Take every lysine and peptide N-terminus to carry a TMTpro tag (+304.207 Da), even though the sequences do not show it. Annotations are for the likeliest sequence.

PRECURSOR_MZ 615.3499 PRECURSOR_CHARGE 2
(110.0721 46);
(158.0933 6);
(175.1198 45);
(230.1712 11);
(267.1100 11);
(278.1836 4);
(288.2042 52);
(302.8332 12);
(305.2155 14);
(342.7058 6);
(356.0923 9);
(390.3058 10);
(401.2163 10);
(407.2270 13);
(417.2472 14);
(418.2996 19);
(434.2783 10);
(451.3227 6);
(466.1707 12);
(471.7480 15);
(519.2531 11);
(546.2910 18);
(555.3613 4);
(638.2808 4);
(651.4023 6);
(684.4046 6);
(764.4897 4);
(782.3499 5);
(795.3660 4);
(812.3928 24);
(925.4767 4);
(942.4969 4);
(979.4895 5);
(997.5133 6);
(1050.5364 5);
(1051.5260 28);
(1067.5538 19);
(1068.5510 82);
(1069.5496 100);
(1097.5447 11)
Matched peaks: {"y1": 175.12, "y2": 288.20, "y3": 417.25, "y4": 546.29, "y6": 812.39, "b1": 418.30, "b2": 555.36, "b3": 684.40, "b4++": 407.23, "b5": 942.50, "b5++": 471.75, "y1-NH3": 158.09, "y6-NH3": 795.37, "a1": 390.31, "internal HE": 267.11, "imm. H": 110.07, "whole tag": 305.22}
Proposed peptides:
1. IHEEEIR - 65%
2. LHEEELR - 35%
The sequence fits with Ile and with Leu.
Neutral mass: 1228.685 Da

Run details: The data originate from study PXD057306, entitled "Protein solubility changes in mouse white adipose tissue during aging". The origin of the sample is Mus musculus. For digestion, trypsin was used. Acquisition: HCD on Q Exactive HF.